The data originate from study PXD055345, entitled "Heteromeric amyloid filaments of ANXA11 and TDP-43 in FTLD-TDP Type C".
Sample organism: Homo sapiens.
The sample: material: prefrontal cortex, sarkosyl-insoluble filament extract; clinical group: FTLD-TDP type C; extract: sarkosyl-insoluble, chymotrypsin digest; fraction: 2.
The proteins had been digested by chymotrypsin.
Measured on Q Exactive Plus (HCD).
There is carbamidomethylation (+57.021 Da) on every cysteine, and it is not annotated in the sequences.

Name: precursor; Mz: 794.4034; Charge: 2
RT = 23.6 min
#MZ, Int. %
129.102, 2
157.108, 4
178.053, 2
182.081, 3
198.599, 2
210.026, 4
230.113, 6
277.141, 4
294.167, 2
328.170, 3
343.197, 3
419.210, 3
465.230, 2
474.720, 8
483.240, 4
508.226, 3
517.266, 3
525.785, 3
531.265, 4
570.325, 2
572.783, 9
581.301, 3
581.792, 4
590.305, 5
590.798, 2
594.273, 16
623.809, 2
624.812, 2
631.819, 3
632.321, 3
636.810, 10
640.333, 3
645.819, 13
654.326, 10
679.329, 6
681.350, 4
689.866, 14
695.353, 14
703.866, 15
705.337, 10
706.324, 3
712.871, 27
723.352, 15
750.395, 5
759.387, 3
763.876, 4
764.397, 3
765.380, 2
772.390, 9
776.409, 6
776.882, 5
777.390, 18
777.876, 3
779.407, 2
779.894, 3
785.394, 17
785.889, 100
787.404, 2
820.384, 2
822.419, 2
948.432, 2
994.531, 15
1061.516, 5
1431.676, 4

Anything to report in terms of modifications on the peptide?
Nope.

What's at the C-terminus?
Tyrosine, symbol Y.

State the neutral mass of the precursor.
Result 1586.792 Da; calc: (m/z − 1.00728) × 2.

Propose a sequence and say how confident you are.
RGNHESRQITQVY
Match probability: 0.99

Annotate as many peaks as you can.
182.08 (y1) | 994.53 (y8) | 1431.68 (y12) | 328.17 (b3) | 465.23 (b4) | 594.27 (b5) | 419.21 (b7++) | 483.24 (b8++) | 590.31 (b10++) | 654.33 (b11++) | 703.87 (b12++) | 679.33 (y11-NH3++) | 820.38 (b7-NH3) | 948.43 (b8-NH3) | 474.72 (b8-NH3++) | 1061.52 (b9-NH3) | 531.27 (b9-NH3++) | 581.30 (b10-H2O++) | 581.79 (b10-NH3++) | 645.82 (b11-NH3++) | 695.35 (b12-NH3++) | 785.39 (precursor-H2O++) | 785.89 (precursor-NH3++) | 230.11 (TQ internal) | 343.20 (QIT internal)

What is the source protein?
Serine/threonine-protein phosphatase 6 catalytic subunit (PPP6C, O00743), residues 111 to 123; the same sequence is also encoded elsewhere (other genes: 3).

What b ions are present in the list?
b3, b4, b5, b7, b8, b10, b11 and b12.

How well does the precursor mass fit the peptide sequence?
The theoretical m/z is 794.4030, which gives an error of +0.6 ppm.

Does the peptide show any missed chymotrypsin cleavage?
Count: 0.